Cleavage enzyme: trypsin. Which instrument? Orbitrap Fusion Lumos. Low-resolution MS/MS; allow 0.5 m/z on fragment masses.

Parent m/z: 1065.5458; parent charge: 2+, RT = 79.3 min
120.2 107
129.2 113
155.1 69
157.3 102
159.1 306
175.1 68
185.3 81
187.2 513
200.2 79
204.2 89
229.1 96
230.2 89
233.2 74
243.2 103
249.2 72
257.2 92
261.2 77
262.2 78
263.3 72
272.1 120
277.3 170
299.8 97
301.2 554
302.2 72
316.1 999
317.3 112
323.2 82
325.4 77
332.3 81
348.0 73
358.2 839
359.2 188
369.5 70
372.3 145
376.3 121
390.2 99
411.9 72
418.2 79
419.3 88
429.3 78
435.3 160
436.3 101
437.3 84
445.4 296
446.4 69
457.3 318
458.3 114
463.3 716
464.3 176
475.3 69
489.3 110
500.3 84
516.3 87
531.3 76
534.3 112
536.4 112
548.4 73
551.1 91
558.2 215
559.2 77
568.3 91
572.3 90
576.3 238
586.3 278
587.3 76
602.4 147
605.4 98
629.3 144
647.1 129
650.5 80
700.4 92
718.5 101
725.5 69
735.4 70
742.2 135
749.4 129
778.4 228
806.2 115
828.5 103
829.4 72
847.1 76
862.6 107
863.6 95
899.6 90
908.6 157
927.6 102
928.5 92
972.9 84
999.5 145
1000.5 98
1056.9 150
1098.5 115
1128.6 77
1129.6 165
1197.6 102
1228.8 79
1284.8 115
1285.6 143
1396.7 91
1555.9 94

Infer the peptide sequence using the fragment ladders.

The neutral mass calculated from the precursor m/z 1065.5458 and charge 2+ is 2129.077 Da.

y-ion ladder, read starting at the C-terminus, from H2O plus a proton (19.018):
y2 204.2: +185.2 = a gap (could be A + N, or G + K/Q, in either order)
y3 301.2: +97.0 = P
y4 358.2: +57.0 = G
y5 457.3: +99.1 = V
y6 586.3: +129.0 = E
y7 749.4: +163.1 = Y
y8 862.6: +113.2 = L/I
y9 999.5: +136.9 = H
y10 1128.6: +129.1 = E
y ion 1284.8: +156.2 = a gap (could be R, or G + V, in either order)
Mass difference, last y ion to MH+: 845.3 = a gap, left open

b series, reading in from the N-terminus, initial value a proton (1.007):
b ion 187.2: +186.2 = a gap (could be W, or A + D, or E + G, or S + V, in either order)
b ion 316.1: +128.9 = E
b ion 463.3: +147.2 = F
b ion 576.3: +113.0 = L/I
b ion 718.5: +142.2 = maybe A + A

Between the cleavages of b 718.5 and y 1284.8, by the precursor mass: 127.8 = K/Q

Sequence with mass gaps: <186.2>EFL<142.2>(K/Q)<156.2>EHLYEVGP<185.2>. I and L are not distinguished.

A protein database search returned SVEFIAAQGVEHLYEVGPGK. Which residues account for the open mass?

186.2 = SV (calculated 186.100)
142.2 = AA (calculated 142.074)
156.2 = GV (calculated 156.090)
185.2 = GK (calculated 185.116)
Total: 2129.079 Da calculated, 2129.077 Da from the precursor.

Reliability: 99%
Peak identities: imm. F (120.2); y1-H2O (129.2); a2 (159.1); b2 (187.2); y2 (204.2); y3 (301.2); b3 (316.1); y4 (358.2); y4 isotope (359.2); a4 (435.3); y5 (457.3); y5 isotope (458.3); b4 (463.3); b4 isotope (464.3); a5 (548.4); y6-H2O (568.3); b5 (576.3); y6 (586.3); y6 isotope (587.3); b6-H2O (629.3); b7-H2O (700.4); b7 (718.5); y7 (749.4); b8-H2O (828.5); y8 (862.6); y9 (999.5); y9 isotope (1000.5); y10 (1128.6); y12 (1284.8)